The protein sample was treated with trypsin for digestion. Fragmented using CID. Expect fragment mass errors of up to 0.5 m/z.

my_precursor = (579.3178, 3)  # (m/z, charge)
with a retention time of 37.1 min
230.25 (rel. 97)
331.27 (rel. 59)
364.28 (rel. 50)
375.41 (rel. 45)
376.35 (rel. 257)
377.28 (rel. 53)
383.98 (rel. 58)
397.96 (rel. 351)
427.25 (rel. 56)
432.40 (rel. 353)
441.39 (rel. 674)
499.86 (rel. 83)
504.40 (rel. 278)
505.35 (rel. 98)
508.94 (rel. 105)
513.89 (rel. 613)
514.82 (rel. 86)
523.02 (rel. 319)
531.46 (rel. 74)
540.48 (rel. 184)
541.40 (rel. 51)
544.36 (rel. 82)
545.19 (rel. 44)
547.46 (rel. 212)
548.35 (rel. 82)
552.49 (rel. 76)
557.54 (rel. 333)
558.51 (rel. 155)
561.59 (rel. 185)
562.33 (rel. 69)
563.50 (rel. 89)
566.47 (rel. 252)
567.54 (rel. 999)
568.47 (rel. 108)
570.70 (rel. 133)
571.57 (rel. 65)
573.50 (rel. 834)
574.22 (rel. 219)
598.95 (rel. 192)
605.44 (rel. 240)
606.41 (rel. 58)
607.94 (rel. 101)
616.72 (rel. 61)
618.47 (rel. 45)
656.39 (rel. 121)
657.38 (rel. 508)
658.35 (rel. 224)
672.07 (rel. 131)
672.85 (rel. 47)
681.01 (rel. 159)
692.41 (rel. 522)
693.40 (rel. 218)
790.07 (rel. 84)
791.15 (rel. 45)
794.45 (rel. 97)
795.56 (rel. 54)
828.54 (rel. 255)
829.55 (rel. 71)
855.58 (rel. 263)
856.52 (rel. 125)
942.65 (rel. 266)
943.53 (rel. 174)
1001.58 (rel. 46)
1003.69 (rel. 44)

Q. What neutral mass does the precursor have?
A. That works out to 1734.932 Da: (m/z − 1.00728) × 3.

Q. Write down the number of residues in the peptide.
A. 11 residues in total.

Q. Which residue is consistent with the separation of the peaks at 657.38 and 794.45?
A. The step is 137.07; histidine (H) has residue mass 137.06 and matches it.

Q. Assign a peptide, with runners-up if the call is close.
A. [TMT6plex]-ENALHSYSTQK[TMT6plex] (confident)

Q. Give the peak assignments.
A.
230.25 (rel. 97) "n/a"
331.27 (rel. 59) "a1"
364.28 (rel. 50) "n/a"
375.41 (rel. 45) "n/a"
376.35 (rel. 257) "y1"
377.28 (rel. 53) "y1 isotope"
383.98 (rel. 58) "n/a"
397.96 (rel. 351) "b5 2+"
427.25 (rel. 56) "n/a"
432.40 (rel. 353) "b6-H2O 2+"
441.39 (rel. 674) "b6 2+"
499.86 (rel. 83) "n/a"
504.40 (rel. 278) "y2"
505.35 (rel. 98) "y2 isotope"
508.94 (rel. 105) "n/a"
513.89 (rel. 613) "b7-H2O 2+"
514.82 (rel. 86) "n/a"
523.02 (rel. 319) "b7 2+"
531.46 (rel. 74) "y7-H2O 2+"
540.48 (rel. 184) "y7 2+"
541.40 (rel. 51) "n/a"
544.36 (rel. 82) "b3"
545.19 (rel. 44) "n/a"
547.46 (rel. 212) "n/a"
548.35 (rel. 82) "n/a"
552.49 (rel. 76) "n/a"
557.54 (rel. 333) "b8-H2O 2+"
558.51 (rel. 155) "n/a"
561.59 (rel. 185) "n/a"
562.33 (rel. 69) "n/a"
563.50 (rel. 89) "n/a"
566.47 (rel. 252) "b8 2+"
567.54 (rel. 999) "n/a"
568.47 (rel. 108) "n/a"
570.70 (rel. 133) "n/a"
571.57 (rel. 65) "n/a"
573.50 (rel. 834) "precursor-H2O 3+"
574.22 (rel. 219) "n/a"
598.95 (rel. 192) "n/a"
605.44 (rel. 240) "y3"
606.41 (rel. 58) "y3 isotope"
607.94 (rel. 101) "b9-H2O 2+"
616.72 (rel. 61) "n/a"
618.47 (rel. 45) "n/a"
656.39 (rel. 121) "n/a"
657.38 (rel. 508) "b4"
658.35 (rel. 224) "b4 isotope"
672.07 (rel. 131) "b10-H2O 2+"
672.85 (rel. 47) "n/a"
681.01 (rel. 159) "b10 2+"
692.41 (rel. 522) "y4"
693.40 (rel. 218) "y4 isotope"
790.07 (rel. 84) "n/a"
791.15 (rel. 45) "n/a"
794.45 (rel. 97) "b5"
795.56 (rel. 54) "b5 isotope"
828.54 (rel. 255) "n/a"
829.55 (rel. 71) "n/a"
855.58 (rel. 263) "y5"
856.52 (rel. 125) "y5 isotope"
942.65 (rel. 266) "y6"
943.53 (rel. 174) "y6 isotope"
1001.58 (rel. 46) "n/a"
1003.69 (rel. 44) "n/a"

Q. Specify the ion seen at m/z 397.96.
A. m/z 397.96, ion b5 2+, the first 5 residues (ENALH), charge 2+.